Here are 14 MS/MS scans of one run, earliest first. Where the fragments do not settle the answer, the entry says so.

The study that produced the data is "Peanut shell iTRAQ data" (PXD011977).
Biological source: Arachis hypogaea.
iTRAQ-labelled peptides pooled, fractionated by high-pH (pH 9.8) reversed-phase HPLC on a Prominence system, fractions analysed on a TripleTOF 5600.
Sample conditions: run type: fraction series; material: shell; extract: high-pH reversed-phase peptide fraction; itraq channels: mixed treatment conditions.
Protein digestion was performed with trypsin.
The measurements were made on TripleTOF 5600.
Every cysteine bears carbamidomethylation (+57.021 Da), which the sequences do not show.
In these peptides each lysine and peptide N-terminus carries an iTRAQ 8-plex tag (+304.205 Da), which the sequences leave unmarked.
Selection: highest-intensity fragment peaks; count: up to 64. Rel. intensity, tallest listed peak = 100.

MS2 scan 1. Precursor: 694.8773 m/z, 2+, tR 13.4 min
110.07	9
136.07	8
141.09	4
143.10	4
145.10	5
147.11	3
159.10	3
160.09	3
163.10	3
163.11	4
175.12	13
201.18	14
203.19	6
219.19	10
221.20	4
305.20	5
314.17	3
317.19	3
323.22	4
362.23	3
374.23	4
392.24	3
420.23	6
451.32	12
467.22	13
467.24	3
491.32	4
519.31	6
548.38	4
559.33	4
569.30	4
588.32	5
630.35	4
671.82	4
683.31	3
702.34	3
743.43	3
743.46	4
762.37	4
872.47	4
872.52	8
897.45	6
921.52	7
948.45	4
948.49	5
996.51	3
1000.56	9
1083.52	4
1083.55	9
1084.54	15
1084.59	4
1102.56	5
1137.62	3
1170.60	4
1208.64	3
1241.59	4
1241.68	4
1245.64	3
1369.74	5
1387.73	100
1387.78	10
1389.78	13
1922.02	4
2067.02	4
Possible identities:
  SVTLTDYER as its M+1 isotope (prob. 0.75)
  other (prob. 0.25)
Peak labels: 136.07: imm(Y); 175.12: y1; 392.24: b1; 467.22: y3; 491.32: b2; 683.31: y5; 897.45: y7; 921.52: b6; 996.51: y8; 1084.59: b7

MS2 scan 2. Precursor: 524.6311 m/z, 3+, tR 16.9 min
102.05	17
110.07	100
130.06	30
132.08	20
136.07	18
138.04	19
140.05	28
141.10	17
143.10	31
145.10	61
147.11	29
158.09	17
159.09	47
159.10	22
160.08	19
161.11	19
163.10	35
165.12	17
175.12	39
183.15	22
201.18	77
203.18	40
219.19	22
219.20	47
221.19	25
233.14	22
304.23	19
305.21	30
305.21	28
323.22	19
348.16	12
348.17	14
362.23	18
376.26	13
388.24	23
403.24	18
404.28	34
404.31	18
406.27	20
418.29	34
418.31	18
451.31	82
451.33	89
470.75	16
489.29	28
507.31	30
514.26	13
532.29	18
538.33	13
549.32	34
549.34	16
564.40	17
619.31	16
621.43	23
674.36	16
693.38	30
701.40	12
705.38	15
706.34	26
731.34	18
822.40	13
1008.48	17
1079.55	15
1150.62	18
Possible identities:
  TTWEEGLK (prob. 0.30)
  DVWN(deam)MGLK (prob. 0.20)
  other (prob. 0.50)
Another sequence also explains some of the peaks.
Peak labels (best match): 102.05: imm(E); 159.09: imm(W); 305.21: intact tag; 406.27: b1; 451.31: y1; 489.29: b2-H2O; 507.31: b2; 564.40: y2; 621.43: y3; 693.38: b3; 1008.48: b6

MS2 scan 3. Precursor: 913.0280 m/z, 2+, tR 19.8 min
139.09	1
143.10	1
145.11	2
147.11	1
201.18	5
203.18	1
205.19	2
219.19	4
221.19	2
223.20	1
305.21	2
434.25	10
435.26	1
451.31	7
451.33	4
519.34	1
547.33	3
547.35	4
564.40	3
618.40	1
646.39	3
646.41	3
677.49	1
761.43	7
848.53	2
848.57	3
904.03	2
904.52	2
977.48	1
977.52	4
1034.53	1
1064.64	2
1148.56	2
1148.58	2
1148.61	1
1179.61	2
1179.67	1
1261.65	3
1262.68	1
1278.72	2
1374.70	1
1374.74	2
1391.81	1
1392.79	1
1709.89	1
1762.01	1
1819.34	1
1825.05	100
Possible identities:
  ELVDTDGNLIK (prob. 0.99)
Cleavage: one end was not made by the enzyme
Peak labels: 305.21: intact tag; 434.25: b1; 451.31: y1; 519.34: a2; 547.35: b2; 564.40: y2; 618.40: a3; 646.41: b3; 677.49: y3; 761.43: b4; 848.53: y5; 904.03: prec-H2O++; 904.52: prec-NH3++; 977.52: b6; 1034.53: b7; 1064.64: y7; 1148.58: b8; 1179.67: y8; 1261.65: b9; 1278.72: y9; 1374.74: b10; 1391.81: y10; 1825.05: prec

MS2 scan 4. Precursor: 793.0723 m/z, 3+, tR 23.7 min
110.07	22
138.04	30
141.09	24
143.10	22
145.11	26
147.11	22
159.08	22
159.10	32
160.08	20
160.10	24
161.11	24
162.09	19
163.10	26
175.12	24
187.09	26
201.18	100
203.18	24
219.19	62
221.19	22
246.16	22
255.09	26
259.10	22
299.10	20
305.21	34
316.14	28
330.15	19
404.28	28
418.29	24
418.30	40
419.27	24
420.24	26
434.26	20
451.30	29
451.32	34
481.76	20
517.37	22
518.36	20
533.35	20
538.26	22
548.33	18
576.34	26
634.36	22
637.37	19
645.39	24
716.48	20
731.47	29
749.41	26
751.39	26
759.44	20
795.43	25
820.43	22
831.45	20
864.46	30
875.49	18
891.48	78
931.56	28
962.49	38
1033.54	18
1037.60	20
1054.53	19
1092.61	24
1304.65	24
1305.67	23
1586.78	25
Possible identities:
  ELSDAAAAALSEN(deam)GSSM(ox)K (prob. 0.45)
  other (prob. 0.55)
Peak labels: 434.26: b1; 451.32: y1; 634.36: b3; 749.41: b4; 820.43: b5; 891.48: b6; 1033.54: b8

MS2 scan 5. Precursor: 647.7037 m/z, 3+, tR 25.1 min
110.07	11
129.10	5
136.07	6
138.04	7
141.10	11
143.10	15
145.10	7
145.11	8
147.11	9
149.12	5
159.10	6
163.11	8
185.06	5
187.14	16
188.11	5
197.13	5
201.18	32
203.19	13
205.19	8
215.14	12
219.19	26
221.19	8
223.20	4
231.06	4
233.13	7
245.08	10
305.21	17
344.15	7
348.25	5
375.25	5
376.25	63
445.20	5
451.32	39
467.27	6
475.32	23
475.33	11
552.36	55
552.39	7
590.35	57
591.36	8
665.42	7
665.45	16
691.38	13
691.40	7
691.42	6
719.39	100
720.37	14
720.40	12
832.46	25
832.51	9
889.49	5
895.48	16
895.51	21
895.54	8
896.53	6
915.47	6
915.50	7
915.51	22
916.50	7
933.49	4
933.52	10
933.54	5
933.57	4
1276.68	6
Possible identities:
  AVDEITLN(deam)DITK (prob. 0.95)
Peak labels: 187.14: internal-IT-CO; 215.14: internal-IT; 245.08: internal-DE; 305.21: intact tag; 348.25: a1; 376.25: b1; 451.32: y1; 475.32: b2; 552.36: y2; 590.35: b3; 665.45: y3; 719.39: b4; 832.46: b5; 895.51: y5; 915.51: b6-H2O; 933.52: b6

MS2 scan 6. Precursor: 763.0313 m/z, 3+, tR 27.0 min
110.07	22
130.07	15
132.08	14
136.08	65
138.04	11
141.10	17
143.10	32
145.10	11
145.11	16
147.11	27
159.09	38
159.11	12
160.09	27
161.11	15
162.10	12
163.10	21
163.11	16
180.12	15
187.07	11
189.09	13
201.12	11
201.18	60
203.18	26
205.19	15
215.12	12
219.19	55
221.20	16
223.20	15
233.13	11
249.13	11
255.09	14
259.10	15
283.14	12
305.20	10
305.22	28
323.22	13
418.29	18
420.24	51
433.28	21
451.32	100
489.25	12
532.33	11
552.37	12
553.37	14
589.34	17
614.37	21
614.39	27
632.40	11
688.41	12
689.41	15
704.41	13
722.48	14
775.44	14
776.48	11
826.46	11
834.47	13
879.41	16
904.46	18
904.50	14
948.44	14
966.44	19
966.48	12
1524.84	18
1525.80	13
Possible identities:
  N(deam)SWGESWGEDGYYK (prob. 0.80)
  other (prob. 0.20)
Peak labels: 136.08: imm(Y); 159.09: imm(W); 420.24: b1; 451.32: y1; 614.37: y2; 834.47: y4; 879.41: b5; 948.44: b6-H2O; 966.44: b6

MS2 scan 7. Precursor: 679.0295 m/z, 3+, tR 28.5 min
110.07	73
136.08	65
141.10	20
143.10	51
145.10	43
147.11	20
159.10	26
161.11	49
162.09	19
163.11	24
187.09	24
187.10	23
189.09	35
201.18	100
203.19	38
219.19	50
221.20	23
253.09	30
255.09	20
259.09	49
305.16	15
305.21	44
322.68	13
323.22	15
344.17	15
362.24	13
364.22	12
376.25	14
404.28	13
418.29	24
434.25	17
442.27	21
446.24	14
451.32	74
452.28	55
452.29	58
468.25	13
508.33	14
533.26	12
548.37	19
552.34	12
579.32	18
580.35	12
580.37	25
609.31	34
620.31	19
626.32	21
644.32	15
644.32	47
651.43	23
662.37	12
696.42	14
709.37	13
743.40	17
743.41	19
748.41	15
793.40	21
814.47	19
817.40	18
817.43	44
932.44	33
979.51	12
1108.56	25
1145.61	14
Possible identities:
  HSDVFLVDHAWTFR as its M+1 isotope (prob. 0.40)
  other (prob. 0.60)
Peak labels: 110.07: imm(H); 305.16: y4++; 305.21: intact tag; 442.27: b1; 609.31: y4; 626.32: b3-H2O; 644.32: b3; 743.40: b4; 817.40: y6; 932.44: y7

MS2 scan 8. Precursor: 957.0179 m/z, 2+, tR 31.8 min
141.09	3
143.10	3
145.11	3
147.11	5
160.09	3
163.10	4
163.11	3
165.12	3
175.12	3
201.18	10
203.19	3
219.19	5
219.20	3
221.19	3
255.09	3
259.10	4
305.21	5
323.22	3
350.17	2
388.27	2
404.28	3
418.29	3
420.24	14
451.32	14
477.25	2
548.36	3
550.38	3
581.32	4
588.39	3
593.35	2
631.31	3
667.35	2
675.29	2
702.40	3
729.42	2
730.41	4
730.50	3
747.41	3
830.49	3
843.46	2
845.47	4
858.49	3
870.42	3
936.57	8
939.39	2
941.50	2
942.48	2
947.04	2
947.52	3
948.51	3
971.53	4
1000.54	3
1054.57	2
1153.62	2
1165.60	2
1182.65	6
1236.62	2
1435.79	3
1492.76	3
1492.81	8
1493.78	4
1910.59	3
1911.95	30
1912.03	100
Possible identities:
  DGPGVQIAAQTFTFR as its M+1 isotope (prob. 0.80)
  other (prob. 0.20)
Peak labels: 175.12: y1; 420.24: b1; 730.41: b5; 941.50: y8; 947.52: prec-H2O++; 971.53: b7; 1054.57: y9; 1165.60: y10-NH3; 1182.65: y10; 1435.79: y13; 1492.81: y14

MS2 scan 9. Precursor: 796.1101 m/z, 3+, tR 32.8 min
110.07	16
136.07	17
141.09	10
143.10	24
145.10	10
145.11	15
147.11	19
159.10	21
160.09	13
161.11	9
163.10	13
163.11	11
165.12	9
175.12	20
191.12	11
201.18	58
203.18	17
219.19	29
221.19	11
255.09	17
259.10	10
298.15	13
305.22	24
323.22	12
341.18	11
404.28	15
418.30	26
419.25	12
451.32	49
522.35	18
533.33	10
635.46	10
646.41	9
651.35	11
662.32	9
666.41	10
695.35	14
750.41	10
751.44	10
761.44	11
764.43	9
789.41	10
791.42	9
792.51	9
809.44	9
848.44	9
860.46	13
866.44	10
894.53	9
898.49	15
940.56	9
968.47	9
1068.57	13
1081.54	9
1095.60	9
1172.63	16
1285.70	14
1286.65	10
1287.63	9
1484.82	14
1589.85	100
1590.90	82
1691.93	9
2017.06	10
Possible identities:
  VELDHPGPFYFISGAK as its M+1 isotope (prob. 0.99)
Peak labels: 110.07: imm(H); 136.07: imm(Y); 404.28: b1; 451.32: y1; 522.35: y2; 533.33: b2; 646.41: b3; 666.41: y4; 761.44: b4; 860.46: b12++; 898.49: b5

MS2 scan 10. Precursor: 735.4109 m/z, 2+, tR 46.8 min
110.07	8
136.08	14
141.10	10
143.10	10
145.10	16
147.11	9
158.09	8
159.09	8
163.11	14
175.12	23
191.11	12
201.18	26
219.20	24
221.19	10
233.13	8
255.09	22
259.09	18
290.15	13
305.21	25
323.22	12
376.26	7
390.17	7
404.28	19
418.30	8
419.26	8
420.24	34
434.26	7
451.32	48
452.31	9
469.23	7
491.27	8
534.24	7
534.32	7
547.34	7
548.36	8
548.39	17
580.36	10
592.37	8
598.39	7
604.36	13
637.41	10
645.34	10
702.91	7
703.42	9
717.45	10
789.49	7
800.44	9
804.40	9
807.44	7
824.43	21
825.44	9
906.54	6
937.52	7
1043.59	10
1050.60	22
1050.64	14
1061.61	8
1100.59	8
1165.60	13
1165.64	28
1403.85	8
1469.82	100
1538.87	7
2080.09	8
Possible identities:
  N(deam)LIPYELFR (prob. 0.75)
  ELGLGPGGFYR (prob. 0.05)
  other (prob. 0.20)
Another sequence also explains some of the peaks.
Peak labels (best match): 136.08: imm(Y); 158.09: y1-NH3; 175.12: y1; 305.21: intact tag; 420.24: b1; 824.43: y6; 906.54: b5; 937.52: y7; 1050.60: y8

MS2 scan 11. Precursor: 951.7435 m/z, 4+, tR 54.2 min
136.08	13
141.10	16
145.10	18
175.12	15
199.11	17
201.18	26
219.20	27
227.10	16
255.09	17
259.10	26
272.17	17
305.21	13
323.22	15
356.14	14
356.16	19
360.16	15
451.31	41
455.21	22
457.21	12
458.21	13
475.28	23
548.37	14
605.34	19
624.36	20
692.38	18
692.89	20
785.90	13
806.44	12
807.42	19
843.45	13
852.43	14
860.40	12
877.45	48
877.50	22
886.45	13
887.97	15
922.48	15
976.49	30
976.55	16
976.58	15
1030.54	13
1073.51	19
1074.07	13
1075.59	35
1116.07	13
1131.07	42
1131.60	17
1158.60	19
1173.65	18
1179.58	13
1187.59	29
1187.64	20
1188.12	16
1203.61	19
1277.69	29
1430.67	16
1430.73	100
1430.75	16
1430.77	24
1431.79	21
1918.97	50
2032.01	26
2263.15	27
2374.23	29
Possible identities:
  TDSRPSIAN(deam)LAGEN(deam)SVIDNLPEEVVANSYGLPR (prob. 0.45)
  TDSRPSIAN(deam)LAGENSVIDN(deam)LPEEVVANSYGLPR (prob. 0.20)
  TDSRPSIANLAGEN(deam)SVIDN(deam)LPEEVVANSYGLPR (prob. 0.10)
  other (prob. 0.25)
The doubt is over which residue is modified.
Peak labels (best match): 136.08: imm(Y); 175.12: y1; 272.17: y2; 305.21: intact tag; 455.21: internal-PEEV; 605.34: y5; 692.38: y6; 843.45: b5-H2O; 877.45: y8; 1075.59: y10; 1131.07: b19++; 1187.59: b20++; 1430.73: y13; 1431.79: b11; 1918.97: b16; 2032.01: b17; 2374.23: b20

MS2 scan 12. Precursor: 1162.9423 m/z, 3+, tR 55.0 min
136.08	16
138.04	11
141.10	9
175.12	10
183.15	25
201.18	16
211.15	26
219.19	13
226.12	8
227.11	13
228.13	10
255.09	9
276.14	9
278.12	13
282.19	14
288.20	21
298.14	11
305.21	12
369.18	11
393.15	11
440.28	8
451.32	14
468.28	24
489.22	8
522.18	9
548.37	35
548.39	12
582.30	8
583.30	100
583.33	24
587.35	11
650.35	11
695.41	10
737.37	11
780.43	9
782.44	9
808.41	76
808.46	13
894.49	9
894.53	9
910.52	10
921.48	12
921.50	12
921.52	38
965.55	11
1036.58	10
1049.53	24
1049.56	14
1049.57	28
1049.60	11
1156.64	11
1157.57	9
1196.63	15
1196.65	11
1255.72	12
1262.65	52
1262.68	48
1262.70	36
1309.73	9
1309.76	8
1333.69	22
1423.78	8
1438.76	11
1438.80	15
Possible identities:
  NYLSQFVVAPDFDENDVEHWLLPK as its M+3 isotope (prob. 0.45)
  NYLSQFVVAPDFDEN(deam)DVEHWLLPK as its M+2 isotope (prob. 0.10)
  ANPFTLPDAYM(ox)ASQQRNQKNLGEIR (prob. 0.10)
  other (prob. 0.35)
Peak labels (best match): 136.08: imm(Y); 451.32: y1; 548.37: y2; 695.41: b3; 782.44: b4; 1156.64: b7; 1255.72: b8; 1309.73: b9-NH3; 1423.78: b10

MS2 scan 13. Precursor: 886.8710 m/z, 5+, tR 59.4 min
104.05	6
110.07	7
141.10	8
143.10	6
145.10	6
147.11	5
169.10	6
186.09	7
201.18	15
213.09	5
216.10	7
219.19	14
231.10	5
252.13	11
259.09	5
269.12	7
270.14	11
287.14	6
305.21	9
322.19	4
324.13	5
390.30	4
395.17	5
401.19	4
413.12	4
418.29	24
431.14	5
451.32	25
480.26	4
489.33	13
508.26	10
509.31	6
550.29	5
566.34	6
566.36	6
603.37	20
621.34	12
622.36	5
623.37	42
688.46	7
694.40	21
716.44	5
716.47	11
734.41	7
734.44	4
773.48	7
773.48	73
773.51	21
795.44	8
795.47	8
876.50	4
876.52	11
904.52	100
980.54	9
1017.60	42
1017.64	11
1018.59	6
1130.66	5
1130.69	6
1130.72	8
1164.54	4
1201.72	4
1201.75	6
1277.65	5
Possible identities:
  LAGGLGMILANTEEN(deam)GEELLADAHLLPATMVGQTAGDK (prob. 0.30)
  LAGGLGMILANTEENGEELLADAHLLPATMVGQTAGDK as its M+1 isotope (prob. 0.25)
  LAGGLGMILANTEENGEELLADAHLIPATMVGQTAGDK as its M+1 isotope (prob. 0.25)
  other (prob. 0.20)
Peak labels (best match): 104.05: imm(M); 110.07: imm(H); 169.10: internal-PA; 186.09: internal-AN; 213.09: internal-TE-H2O; 216.10: internal-NT; 231.10: internal-TE; 252.13: internal-PAT-H2O; 259.09: internal-EE; 269.12: internal-ANT-H2O; 270.14: internal-PAT; 287.14: internal-ANT; 324.13: internal-DAH; 390.30: a1; 395.17: internal-ADAH; 401.19: internal-PATM; 418.29: b1; 431.14: internal-EEN(deam)G; 451.32: y1; 489.33: b2; 566.34: y2; 603.37: b4; 623.37: y3; 694.40: y4; 716.47: b5; 773.48: b6; 795.44: y5; 876.52: a7; 904.52: b7; 980.54: y7; 1017.60: b8; 1130.69: b9; 1201.72: b10

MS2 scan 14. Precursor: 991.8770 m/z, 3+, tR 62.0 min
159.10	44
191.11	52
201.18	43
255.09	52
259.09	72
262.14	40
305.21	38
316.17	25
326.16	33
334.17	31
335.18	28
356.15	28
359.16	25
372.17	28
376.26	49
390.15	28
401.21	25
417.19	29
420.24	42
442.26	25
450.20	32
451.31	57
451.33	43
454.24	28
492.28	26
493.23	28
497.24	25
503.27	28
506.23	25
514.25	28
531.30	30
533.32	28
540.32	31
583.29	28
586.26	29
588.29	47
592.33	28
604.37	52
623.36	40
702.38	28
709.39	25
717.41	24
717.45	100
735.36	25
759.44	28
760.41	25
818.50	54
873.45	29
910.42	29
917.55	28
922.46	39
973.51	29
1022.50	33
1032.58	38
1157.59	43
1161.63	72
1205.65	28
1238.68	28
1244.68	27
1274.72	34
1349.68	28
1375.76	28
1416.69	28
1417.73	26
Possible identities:
  AIDITVN(deam)ELLAVATSGQVDQVQLDR (prob. 0.90)
Peak labels: 376.26: b1; 514.25: y4-NH3; 604.37: b3; 717.45: b4; 818.50: b5; 873.45: y7; 917.55: b6; 1032.58: b7; 1157.59: y10; 1161.63: b8; 1274.72: b9; 1416.69: y13